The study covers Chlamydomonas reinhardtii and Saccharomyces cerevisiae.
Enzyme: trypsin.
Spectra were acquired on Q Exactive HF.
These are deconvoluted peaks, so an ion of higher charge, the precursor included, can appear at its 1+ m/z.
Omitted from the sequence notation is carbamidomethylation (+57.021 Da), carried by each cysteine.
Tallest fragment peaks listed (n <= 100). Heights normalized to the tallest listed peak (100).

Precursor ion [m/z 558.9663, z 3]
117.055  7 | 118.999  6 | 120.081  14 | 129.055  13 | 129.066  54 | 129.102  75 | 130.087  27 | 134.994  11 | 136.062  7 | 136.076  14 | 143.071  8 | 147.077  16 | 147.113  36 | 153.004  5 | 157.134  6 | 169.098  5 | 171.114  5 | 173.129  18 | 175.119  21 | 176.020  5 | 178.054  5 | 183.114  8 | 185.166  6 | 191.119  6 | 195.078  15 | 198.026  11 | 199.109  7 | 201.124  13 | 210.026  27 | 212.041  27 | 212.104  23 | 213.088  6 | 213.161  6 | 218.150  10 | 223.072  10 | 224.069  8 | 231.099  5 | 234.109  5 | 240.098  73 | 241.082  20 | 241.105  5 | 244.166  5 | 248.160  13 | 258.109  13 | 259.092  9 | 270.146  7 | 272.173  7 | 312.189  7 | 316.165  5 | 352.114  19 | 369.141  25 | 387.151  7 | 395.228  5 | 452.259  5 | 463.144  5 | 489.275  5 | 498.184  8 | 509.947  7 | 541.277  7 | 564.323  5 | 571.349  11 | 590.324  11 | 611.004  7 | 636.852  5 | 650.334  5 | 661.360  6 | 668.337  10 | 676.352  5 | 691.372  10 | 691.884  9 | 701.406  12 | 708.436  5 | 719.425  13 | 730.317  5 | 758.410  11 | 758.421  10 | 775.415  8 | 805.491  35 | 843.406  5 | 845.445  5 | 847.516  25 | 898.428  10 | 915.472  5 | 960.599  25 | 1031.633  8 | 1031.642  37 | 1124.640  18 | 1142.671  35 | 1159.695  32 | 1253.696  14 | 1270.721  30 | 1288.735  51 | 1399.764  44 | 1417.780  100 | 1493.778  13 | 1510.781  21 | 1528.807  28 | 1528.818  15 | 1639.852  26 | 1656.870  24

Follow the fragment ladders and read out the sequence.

Neutral mass 1673.877 Da (precursor m/z 558.9663, 3+).

y series, reading in from the C-terminus, initial value water plus a proton (19.018):
y1 147.113: +128.095 = K
y2 248.160: +101.047 = T
y3 395.228: +147.068 = F
y(n) 719.425: +324.197 = a gap, left open
y(n) 847.516: +128.091 = K
y(n) 960.599: +113.083 = L/I
y(n) 1031.633: +71.034 = A
y(n) 1159.695: +128.062 = Q
y(n) 1288.735: +129.040 = E
y(n) 1417.780: +129.045 = E
Remaining mass between the last y ion and MH+: 257.10 = possibly A + W, or E + Q (order not shown)

For the b series, read from the N-terminus and start from a proton (1.007):
b2 258.109: +257.102 = possibly A + W, or C(+57.02) + P, or E + Q (order not shown)
b3 387.151: +129.042 = E

Result: [257.102 Da]EEQALK[324.197 Da]FTK, incomplete where a mass is shown. Any L could be I.

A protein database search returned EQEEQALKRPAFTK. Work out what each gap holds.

The gap of 257.102 is EQ, calculated 257.101.
The gap of 324.197 is RPA, calculated 324.191.
The peptide's calculated mass is 1673.874 Da.

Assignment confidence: confident
Interpreted peaks: 147.113 = y1, 248.160 = y2, 395.228 = y3, 719.425 = y6, 847.516 = y7, 960.599 = y8, 1031.633 = y9, 1159.695 = y10, 1288.735 = y11, 1417.780 = y12, 258.109 = b2, 387.151 = b3, 129.102 = y1-H2O, 130.087 = y1-NH3, 701.406 = y6-H2O, 1142.671 = y10-NH3, 571.349 = y10-H2O(2+), 1270.721 = y11-H2O, 1399.764 = y12-H2O, 1528.807 = y13-NH3, 240.098 = b2-H2O, 241.082 = b2-NH3, 369.141 = b3-H2O, 498.184 = b4-H2O, 169.098 = int(PA), 231.099 = int(EE-CO), 259.092 = int(EE), 316.165 = int(PAF), 120.081 = imm F